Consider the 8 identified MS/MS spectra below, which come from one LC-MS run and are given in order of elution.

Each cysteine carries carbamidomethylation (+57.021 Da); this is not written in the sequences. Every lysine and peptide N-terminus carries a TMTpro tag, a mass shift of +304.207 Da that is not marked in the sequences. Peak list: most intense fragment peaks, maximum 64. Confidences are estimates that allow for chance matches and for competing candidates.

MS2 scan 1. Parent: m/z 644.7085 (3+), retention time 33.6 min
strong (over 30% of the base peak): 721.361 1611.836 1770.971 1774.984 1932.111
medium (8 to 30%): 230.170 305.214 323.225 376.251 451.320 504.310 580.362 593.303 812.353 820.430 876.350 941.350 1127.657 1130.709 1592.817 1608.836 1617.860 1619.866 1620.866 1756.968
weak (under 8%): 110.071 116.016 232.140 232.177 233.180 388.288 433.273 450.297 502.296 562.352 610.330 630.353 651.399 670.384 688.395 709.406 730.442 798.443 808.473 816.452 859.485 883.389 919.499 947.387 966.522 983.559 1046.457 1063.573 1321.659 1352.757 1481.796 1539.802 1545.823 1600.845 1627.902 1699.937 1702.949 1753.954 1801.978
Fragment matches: precursor (1932.111) | y1 (451.320) | whole tag (305.214) | y2 (580.362) | y3 (709.406) | y2-H2O (562.352) | y4 (808.473) | b7 (1481.796) | b6 (1352.757)
Hits:
1. EEEKVEEK | 90%
Bond coverage: 4 of 7

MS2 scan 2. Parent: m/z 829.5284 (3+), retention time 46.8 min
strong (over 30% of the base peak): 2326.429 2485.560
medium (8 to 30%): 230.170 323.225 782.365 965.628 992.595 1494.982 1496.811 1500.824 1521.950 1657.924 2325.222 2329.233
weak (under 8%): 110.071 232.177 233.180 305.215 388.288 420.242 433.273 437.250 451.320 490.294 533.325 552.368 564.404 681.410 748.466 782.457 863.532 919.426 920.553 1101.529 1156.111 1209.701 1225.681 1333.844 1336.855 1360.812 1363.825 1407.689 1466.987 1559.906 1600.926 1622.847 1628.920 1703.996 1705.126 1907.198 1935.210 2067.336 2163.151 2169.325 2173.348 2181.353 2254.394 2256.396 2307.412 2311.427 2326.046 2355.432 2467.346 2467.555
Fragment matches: y8 (1521.950) | y6 (992.595) | b3 (965.628) | b5 (1494.982) | y1 (451.320) | whole tag (305.215) | b1 (420.242) | y10 (2067.336) | y4 (782.457) | y2 (552.368) | b7 (1705.126) | b9 (1935.210) | y3 (681.410) | a5 (1466.987) | b2 (533.325)
Hits:
1. DLKPKPITETK | 99%
Bond coverage: 8 of 10

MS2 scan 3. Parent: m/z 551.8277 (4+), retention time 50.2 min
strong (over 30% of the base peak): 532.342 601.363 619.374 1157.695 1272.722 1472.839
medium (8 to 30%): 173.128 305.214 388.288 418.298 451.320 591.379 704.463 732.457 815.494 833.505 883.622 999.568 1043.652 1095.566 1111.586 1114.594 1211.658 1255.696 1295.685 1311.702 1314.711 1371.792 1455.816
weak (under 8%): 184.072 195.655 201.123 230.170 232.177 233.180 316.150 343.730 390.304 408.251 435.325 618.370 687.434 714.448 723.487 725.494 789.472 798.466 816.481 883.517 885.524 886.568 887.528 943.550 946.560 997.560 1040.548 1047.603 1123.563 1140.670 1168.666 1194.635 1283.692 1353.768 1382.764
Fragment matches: b3 (619.374) | y5 (1272.722) | b2 (532.342) | y7 (1472.839) | b3-H2O (601.363) | y4 (1157.695) | b5 (833.505) | y1 (451.320) | b1 (418.298) | b5-H2O (815.494) | y6 (1371.792) | b4 (732.457) | y2 (883.622) | a3 (591.379) | y3 (1043.652) | int(SI-CO) (173.128) | whole tag (305.214) | a4 (704.463) | y5-NH3 (1255.696) | y7-NH3 (1455.816) | a1 (390.304) | b4-H2O (714.448) | int(SI) (201.123) | int(TVD) (316.150) | b5-NH3 (816.481) | y4-NH3 (1140.670) | b7 (1047.603)
Hits:
1. INSITVDNCKK | 99%
Bond coverage: 10 of 10

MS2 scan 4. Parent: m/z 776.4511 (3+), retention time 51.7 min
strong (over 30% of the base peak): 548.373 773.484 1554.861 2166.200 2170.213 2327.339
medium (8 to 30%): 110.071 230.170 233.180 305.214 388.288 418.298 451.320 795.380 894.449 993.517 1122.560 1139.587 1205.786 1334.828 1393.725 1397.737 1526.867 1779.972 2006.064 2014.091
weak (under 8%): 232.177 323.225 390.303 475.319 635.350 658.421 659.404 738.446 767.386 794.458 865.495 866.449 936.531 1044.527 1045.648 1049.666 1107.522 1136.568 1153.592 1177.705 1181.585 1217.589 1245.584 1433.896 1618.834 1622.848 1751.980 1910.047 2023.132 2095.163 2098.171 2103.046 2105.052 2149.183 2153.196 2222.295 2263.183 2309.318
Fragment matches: precursor (2327.339) | y2 (548.373) | y4 (773.484) | b8 (1554.861) | b7 (1122.560) | b10 (1779.972) | b6 (993.517) | b5 (894.449) | whole tag (305.214) | b1 (418.298) | a8 (1526.867) | y5 (1205.786) | b4 (795.380) | y1 (451.320) | y6 (1334.828) | y11 (1910.047) | y7 (1433.896) | a10 (1751.980) | a1 (390.303) | a5 (866.449) | b3 (635.350) | y3-NH3 (659.404) | a4 (767.386) | y3-H2O (658.421) | b2 (475.319)
Hits:
1. LGCCVVEKPQPK | 99%
Bond coverage: 10 of 11
Likely also present: GNAM(ox)VEEGHFAAEDVK [z=3] - y4 (794.458) | y5 (865.495) | y6 (936.531) | b9 (1245.584)

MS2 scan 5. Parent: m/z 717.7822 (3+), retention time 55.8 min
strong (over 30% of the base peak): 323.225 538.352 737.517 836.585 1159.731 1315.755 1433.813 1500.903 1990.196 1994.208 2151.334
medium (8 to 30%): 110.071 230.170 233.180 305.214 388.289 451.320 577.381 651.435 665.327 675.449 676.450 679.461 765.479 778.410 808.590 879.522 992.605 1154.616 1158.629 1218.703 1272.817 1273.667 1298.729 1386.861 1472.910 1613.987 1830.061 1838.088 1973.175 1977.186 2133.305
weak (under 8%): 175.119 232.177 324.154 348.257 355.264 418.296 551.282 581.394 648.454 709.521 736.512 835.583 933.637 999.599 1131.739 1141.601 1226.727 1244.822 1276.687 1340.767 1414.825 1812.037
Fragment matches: b2 (836.585) | y9 (1315.755) | y2 (538.352) | b1 (737.517) | b8 (1500.903) | b5 (1159.731) | precursor (2151.334) | b7 (1386.861) | y1 (451.320) | a2 (808.590) | y5 (879.522) | whole tag (305.214) | b6 (1272.817) | y3 (651.435) | y4 (765.479) | y8 (1218.703) | y9-NH3 (1298.729) | b9 (1613.987) | int(PPELNN) (665.327) | y6 (992.605) | a8 (1472.910) | a5 (1131.739) | int(PPE) (324.154) | b3 (933.637) | int(PPELN) (551.282) | a6 (1244.822) | a1 (709.521) | y10 (1414.825)
Hits:
1. KVPPELNNISK | 99%
Bond coverage: 9 of 10

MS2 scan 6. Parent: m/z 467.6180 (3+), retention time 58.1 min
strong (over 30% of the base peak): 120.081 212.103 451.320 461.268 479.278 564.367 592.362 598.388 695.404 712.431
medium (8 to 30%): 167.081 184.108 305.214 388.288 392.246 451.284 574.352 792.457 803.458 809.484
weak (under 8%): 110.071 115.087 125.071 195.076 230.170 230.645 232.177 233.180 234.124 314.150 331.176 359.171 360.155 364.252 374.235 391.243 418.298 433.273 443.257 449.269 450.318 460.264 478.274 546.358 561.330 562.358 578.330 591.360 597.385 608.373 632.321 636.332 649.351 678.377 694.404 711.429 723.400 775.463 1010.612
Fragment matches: b2 (479.278) | b3 (592.362) | y1 (451.320) | y2 (598.388) | a3 (564.367) | Imm-F (120.081) | y3-NH3 (695.404) | y3 (712.431) | int(PN) (212.103) | b2-H2O (461.268) | y4-NH3 (792.457) | b1 (392.246) | b3-H2O (574.352) | a2 (451.284) | b5 (803.458) | y4 (809.484) | whole tag (305.214) | int(PN-CO) (184.108) | int(PNF) (359.171) | a5 (775.463) | a1 (364.252)
Hits:
1. SSLPNFK | 99%
Bond coverage: 6 of 6

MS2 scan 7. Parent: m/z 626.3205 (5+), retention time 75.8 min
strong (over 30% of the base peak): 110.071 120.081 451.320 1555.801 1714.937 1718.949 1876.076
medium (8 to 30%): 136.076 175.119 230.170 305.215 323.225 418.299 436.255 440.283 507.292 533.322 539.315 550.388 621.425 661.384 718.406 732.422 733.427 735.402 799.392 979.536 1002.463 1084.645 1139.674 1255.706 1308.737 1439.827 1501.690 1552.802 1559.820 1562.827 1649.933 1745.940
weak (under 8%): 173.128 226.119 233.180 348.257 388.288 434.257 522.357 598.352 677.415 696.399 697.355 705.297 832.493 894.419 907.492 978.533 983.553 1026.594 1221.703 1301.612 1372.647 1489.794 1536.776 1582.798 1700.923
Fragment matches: Imm-F (120.081) | y1 (451.320) | Imm-H (110.071) | whole tag (305.215) | b11 (1501.690) | b6 (1002.463) | b2 (533.322) | y3 (677.415) | b10 (1372.647) | b9 (1301.612)
Hits:
1. DLCDGHLEGAEIGSTEITFTPEK | 90%
Bond coverage: 7 of 22

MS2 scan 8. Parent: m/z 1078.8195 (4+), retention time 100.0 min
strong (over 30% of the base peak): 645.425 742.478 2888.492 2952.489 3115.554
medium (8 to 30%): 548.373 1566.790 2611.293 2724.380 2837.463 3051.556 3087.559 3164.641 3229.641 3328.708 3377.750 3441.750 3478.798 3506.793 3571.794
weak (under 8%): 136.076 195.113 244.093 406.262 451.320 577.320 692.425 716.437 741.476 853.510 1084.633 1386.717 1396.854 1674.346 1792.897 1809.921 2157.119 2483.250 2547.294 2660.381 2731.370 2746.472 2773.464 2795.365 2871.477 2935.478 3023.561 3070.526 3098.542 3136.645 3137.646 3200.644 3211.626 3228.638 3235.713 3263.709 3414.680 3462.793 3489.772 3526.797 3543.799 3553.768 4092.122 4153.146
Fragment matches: b24 (2952.489) | y4 (742.478) | b24-CH4SO (2888.492) | y3 (645.425) | b25 (3115.554) | y2 (548.373) | b12 (1566.790) | b25-CH4SO (3051.556) | b29-CH4SO (3506.793) | b26 isotope (3229.641) | b26-CH4SO (3164.641) | b22 (2724.380) | b23 (2837.463) | b21 (2611.293) | b28-CH4SO (3377.750) | b28 (3441.750) | a25 (3087.559) | b27-CH4SO (3263.709) | y1 (451.320) | Imm-Y (136.076) | b26 (3228.638) | b21-CH4SO (2547.294) | b24-NH3 (2935.478) | b22-CH4SO (2660.381) | y5-H2O (853.510) | b23-CH4SO (2773.464) | b29-NH3 (3553.768) | b14 (1809.921) | a26 (3200.644) | y7 (1084.633) | y21 (2746.472) | b26-NH3 (3211.626) | int(NE) (244.093) | int(PP) (195.113) | b1 (406.262) | b25-NH3 (3098.542) | b14-NH3 (1792.897) | b4 (716.437)
Hits:
1. TPGRPLSSYGMDSRPPM(ox)AIFELLDYIVNEPPPK | 90%
Bond coverage: 15 of 32

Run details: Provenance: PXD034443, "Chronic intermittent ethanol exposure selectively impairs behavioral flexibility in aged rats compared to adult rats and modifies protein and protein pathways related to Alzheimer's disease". The sample was taken from Rattus norvegicus. Experimental condition: material: hippocampus; time: aged (70 weeks old at start); tmt mix: ethanol gavage and water gavage rats; fraction: 14. Protein cleavage by trypsin. MS used: Q Exactive HF.